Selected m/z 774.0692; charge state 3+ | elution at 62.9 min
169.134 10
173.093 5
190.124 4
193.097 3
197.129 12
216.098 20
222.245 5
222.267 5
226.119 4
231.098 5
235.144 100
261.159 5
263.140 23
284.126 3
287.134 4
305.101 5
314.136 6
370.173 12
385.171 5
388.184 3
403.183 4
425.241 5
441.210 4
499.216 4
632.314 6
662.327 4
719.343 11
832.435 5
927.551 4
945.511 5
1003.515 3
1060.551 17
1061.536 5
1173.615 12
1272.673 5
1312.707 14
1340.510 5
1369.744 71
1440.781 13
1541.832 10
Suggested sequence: YVSGAATETAPVIDLLSH(+57.02)GYAK
Posterior probability: 0.70
Assigned peaks:
169.134 10 int. PV-28
173.093 5 int. AT
190.124 4 ?
193.097 3 ?
197.129 12 int. PV
216.098 20 int. SGA
222.245 5 ?
222.267 5 ?
226.119 4 ?
231.098 5 int. TE
235.144 100 a2
261.159 5 ?
263.140 23 b2
284.126 3 ?
287.134 4 int. SGAA
305.101 5 ?
314.136 6 ?
370.173 12 ?
385.171 5 ?
388.184 3 ?
403.183 4 int. ATET
425.241 5 int. PVID
441.210 4 ?
499.216 4 ?
632.314 6 y5
662.327 4 ?
719.343 11 y6
832.435 5 y7
927.551 4 ?
945.511 5 y8
1003.515 3 ?
1060.551 17 y9
1061.536 5 ?
1173.615 12 y10
1272.673 5 y11
1312.707 14 ?
1340.510 5 ?
1369.744 71 y12
1440.781 13 y13
1541.832 10 y14

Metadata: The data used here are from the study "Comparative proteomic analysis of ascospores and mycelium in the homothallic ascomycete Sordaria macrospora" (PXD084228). The sample was prepared from Sordaria macrospora. Conditions of this sample: genotype: wild type; medium: SWG medium. enzyme=trypsin. Acquisition details: instrument Q Exactive HF, fragmentation HCD.